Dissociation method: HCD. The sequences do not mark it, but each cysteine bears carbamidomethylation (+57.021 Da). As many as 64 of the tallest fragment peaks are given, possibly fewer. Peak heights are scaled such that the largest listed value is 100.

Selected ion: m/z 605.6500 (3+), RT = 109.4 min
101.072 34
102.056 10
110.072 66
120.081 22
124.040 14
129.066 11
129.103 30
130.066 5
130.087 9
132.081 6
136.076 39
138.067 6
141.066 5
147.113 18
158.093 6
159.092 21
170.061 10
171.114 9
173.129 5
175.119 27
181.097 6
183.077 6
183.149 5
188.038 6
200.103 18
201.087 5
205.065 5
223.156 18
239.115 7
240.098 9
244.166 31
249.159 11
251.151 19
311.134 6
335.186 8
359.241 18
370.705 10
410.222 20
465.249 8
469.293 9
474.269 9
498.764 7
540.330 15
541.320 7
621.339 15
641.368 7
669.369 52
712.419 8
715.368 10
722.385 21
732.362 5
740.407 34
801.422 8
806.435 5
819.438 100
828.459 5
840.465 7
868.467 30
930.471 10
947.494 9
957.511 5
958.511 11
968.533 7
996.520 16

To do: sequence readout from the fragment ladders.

Precursor m/z 605.6500, charge 3+, neutral mass 1813.928 Da.

y-ion series, C-terminus onward, starting at 19.018 (water plus a proton):
y1 175.119: +156.101 = R
y3 359.241: +184.122 = a gap (could be A + L/I, in either order)
y4 474.269: +115.028 = D
y5 621.339: +147.070 = F
y6 722.385: +101.046 = T
y7 819.438: +97.053 = P
y8 947.494: +128.056 = Q
Taking the last y ion from MH+ leaves 867.44 = a gap, left open

Reading the b ions from the N-terminus, with a proton (1.007) as the start:
b 469.293: +468.286 = a gap, left open
b 540.330: +71.037 = A
b 669.369: +129.039 = E
b 740.407: +71.038 = A
b 868.467: +128.060 = Q
b 996.520: +128.053 = Q

Reading, N- to C-terminus: <gap 468.286>AEAQQPTFD<gap 184.122>R (unresolved stretches are given as masses).

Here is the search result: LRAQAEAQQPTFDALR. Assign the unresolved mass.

468.286 = LRAQ (calculated 468.281)
184.122 = AL (calculated 184.121)
Whole peptide: calculated 1813.943 Da, measured 1813.928.

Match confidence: 90%
Fragment annotation: Imm-Q (101.07), Imm-E (102.06), Imm-F (120.08), y1-NH3 (158.09), y1 (175.12), int(AE-H2O) (183.08), int(AQ) (200.10), int(AE) (201.09), b6^2+ (335.19), y3 (359.24), b7^2+ (370.71), y7^2+ (410.22), y8-H2O^2+ (465.25), b4 (469.29), y4 (474.27), b9^2+ (498.76), b5 (540.33), y5 (621.34), b6 (669.37), y6 (722.39), b7 (740.41), y7-H2O (801.42), y7 (819.44), a8 (840.47), b8 (868.47), y8-NH3 (930.47), y8 (947.49), a9 (968.53), b9 (996.52)